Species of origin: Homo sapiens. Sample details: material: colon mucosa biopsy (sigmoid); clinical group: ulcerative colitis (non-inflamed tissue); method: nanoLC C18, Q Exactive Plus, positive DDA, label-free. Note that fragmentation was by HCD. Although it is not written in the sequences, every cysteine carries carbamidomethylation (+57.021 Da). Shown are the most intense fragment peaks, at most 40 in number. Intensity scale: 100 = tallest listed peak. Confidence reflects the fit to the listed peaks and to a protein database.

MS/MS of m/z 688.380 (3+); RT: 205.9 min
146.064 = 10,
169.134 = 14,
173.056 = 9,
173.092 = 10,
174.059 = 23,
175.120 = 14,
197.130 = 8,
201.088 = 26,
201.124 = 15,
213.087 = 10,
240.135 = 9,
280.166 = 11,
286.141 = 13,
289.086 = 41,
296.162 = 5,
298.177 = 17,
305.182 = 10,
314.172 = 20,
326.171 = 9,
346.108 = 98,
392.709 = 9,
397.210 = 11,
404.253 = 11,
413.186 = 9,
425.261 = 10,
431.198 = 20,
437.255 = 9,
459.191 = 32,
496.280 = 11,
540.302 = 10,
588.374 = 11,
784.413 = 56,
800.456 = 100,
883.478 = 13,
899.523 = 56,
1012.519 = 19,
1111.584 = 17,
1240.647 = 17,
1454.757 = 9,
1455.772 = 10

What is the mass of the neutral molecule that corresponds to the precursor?
The neutral mass is 2062.118 Da, from (m/z − 1.00728) × 3.

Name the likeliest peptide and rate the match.
EALVPVTIEVEVPFDLHR
Probability correct: 99%

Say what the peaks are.
175.12 -> y1, 425.26 -> y3, 784.41 -> y6, 392.71 -> y6++, 883.48 -> y7, 1012.52 -> y8, 1111.58 -> y9, 1240.65 -> y10, 1454.76 -> y12, 201.09 -> b2, 314.17 -> b3, 296.16 -> b3-H2O, 173.09 -> a2, 280.17 -> int(PVT-H2O), 298.18 -> int(PVT), 326.17 -> int(EVP), 540.30 -> int(PVTIE), 1455.77 -> y12 M+1

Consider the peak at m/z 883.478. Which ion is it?
The ion y7 gives the peak at m/z 883.478; it corresponds to the last 7 residues (VPFDLHR), charge 1+.

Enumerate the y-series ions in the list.
y1, y3, y6, y7, y8, y9, y10 and y12.

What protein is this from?
Vigilin (HDLBP, Q00341), residues 968 to 985.

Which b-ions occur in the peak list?
b2 and b3.